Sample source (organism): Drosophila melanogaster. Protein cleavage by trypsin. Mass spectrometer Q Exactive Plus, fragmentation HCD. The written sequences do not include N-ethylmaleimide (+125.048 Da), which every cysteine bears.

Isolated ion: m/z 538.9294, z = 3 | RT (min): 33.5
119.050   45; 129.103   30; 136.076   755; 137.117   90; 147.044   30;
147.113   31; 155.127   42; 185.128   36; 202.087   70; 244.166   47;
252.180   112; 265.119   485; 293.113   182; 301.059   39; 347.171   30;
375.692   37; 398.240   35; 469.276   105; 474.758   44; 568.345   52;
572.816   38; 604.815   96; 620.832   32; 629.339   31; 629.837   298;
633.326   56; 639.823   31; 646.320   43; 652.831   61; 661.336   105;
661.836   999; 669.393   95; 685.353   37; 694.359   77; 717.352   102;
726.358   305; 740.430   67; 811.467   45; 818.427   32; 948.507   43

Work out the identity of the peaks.
155.127,y1
252.180,y2
948.507,y8
474.758,y8 2+
604.815,y10 2+
633.326,y11 2+
661.836,y12 2+
726.358,y13 2+
293.113,b2
137.117,y1-H2O
572.816,y10-CH4SO 2+
629.837,y12-CH4SO 2+
652.831,y12-H2O 2+
694.359,y13-CH4SO 2+
717.352,y13-H2O 2+
265.119,a2
136.076,immonium Y

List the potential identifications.
YEGGPYGQR(+10)PM(ox)TPK(+8), firm, 99%